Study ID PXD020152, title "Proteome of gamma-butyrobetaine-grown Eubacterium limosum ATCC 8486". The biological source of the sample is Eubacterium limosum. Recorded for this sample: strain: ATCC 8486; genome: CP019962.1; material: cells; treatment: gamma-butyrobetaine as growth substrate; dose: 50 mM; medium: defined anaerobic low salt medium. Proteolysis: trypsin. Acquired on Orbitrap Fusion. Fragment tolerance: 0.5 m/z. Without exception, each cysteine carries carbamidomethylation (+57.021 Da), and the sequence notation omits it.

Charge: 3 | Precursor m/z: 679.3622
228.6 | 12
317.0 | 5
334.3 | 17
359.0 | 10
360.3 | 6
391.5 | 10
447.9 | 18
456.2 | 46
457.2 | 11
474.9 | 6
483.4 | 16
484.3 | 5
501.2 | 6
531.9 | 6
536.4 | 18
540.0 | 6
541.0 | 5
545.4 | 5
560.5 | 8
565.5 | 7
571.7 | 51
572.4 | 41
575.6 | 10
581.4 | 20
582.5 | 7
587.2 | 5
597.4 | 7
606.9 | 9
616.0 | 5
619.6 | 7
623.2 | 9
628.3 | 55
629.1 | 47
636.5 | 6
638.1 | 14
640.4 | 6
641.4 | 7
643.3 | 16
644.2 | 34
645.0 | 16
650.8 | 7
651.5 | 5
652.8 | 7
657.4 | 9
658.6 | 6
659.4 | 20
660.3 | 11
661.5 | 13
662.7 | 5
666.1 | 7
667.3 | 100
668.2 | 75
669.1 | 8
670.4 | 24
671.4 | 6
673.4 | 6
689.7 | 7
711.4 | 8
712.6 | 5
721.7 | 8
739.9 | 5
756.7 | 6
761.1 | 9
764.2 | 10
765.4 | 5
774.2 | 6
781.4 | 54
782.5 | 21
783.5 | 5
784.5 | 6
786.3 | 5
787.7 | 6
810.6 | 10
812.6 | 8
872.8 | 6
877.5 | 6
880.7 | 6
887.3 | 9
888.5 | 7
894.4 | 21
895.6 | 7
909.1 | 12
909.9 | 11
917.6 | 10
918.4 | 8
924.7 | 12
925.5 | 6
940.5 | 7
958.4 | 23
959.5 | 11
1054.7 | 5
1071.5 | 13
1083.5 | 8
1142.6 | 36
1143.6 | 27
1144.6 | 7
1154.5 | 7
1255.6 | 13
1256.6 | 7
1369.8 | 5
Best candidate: TTDELVDLALAINPNPPSR (almost certain, 99%)
PTMs: none; Molecular formula: C88H146N24O31; Theoretical neutral mass: 2035.0586 Da; Explained intensity: 50%; Backbone bonds with an ion: 11 of 18; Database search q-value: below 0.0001; Order not fixed by the main ion series: D3-V6, P14-N15, P17-R19
Marked peaks:
y4^2 228.6
y6^2 334.3
y3 359.0
y7^2 391.5
y8^2 447.9
y4 456.2
y4 13C 457.2
y9^2 483.4
b10^2 536.4
y10^2 540.0
b11^2 571.7
y11^2 575.6
b12^2 628.3
b6 659.4
b6 13C 660.3
y6 667.3
b7 774.2
y7 781.4
y7 13C 782.5
y8-17 877.5
b8 887.3
y8 894.4
y8 13C 895.6
y17^2 917.6
b9-18 940.5
b9 958.4
b9 13C 959.5
b10 1071.5
b11 1142.6
b11 13C 1143.6
b12 1255.6
b12 13C 1256.6
b13 1369.8